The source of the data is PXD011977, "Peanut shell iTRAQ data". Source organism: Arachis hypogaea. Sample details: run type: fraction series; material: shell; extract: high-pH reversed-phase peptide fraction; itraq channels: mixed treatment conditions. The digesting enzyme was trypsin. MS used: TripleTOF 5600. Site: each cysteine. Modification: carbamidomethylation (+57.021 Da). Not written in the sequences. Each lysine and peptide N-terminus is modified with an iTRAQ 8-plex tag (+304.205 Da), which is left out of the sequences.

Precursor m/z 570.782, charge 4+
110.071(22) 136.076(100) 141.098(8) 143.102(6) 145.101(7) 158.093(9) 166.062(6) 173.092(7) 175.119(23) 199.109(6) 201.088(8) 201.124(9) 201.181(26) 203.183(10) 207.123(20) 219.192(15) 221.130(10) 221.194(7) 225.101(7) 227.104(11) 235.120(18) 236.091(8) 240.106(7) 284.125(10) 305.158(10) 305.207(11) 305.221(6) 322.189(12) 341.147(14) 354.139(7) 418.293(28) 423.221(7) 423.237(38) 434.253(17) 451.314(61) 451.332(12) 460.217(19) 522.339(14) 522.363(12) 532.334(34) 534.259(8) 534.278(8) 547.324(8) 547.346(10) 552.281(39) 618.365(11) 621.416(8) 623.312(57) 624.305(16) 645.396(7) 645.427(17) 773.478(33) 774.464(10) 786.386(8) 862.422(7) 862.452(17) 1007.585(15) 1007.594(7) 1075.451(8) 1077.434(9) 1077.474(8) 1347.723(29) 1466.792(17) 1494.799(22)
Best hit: LNLQPHPEGGFYAETFR (confident)
Modified residues: only the fixed ones | Chemical formula: C98[13C]7H154N27[15N]O29 | Monoisotopic mass: 2279.1642 Da | Backbone bonds with an ion: 12 of 16 | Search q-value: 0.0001 | Protein: DUF985 domain-containing protein (Ahy_A01g001727, A0A445EP73) | Protein's organism: Arachis hypogaea | Order not fixed by the main ion series: P5-H6, P7-G10
What each peak is: Imm-Y = 136.076, y5 = 623.312, y4 = 552.281, y3 = 423.237, b2 = 532.334, b4 = 773.478, b10 = 1347.723, b1 = 418.293, y1 = 175.119, Imm-H = 110.071, b11 = 1494.799, int(PH-CO) = 207.123, int(PH) = 235.120, b3 = 645.427, int(PEGG) = 341.147, y2 = 322.189, int(PE) = 227.104, int(PEG) = 284.125, y2-NH3 = 305.158, y1-NH3 = 158.093, int(AE) = 201.088, y6 = 786.386, y4-H2O = 534.259, int(AE-CO) = 173.092, b6 = 1007.594, int(PE-CO) = 199.109